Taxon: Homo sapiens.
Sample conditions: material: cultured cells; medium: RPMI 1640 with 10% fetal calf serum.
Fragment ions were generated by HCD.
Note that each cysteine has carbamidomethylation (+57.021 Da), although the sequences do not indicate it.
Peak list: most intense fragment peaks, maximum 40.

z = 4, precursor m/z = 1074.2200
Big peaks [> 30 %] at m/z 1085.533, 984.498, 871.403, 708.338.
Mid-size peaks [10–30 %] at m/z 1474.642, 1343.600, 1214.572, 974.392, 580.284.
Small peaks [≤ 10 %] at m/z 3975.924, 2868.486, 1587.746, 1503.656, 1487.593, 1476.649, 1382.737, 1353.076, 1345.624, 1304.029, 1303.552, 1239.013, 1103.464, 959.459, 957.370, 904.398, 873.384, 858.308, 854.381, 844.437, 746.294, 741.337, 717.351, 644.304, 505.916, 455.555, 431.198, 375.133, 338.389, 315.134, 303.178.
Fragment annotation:
y2 +QR	303.178
y4 +NY	580.284
y5 +Q	708.338
y6 +Y	871.403
y7 +I	984.498
y8 +T	1085.533
y9 +E	1214.572
y11 +ME	1474.642
b6	746.294
b8 +EV	974.392
b12	1343.600
b13 +C	1503.656
b22++	1239.013
b23++ +E	1303.552
b24++ +V	1353.076
y6-NH3	854.381
b7-NH3	858.308
b8-NH3	957.370
NME internal	375.133
Ranked matches:
- CQSQNQEVKPGSCPECQSAGPFEVNMEETIYQNYQR with an M+1 precursor (fairly confident)
Formula: C177H270N52O65S4
Share of listed intensity explained: 74%
Protein match: DNA replication licensing factor MCM2 (MCM2, P49736)
Position in protein: 340-375
Neutral mass: 4292.851 Da (M+1 peak)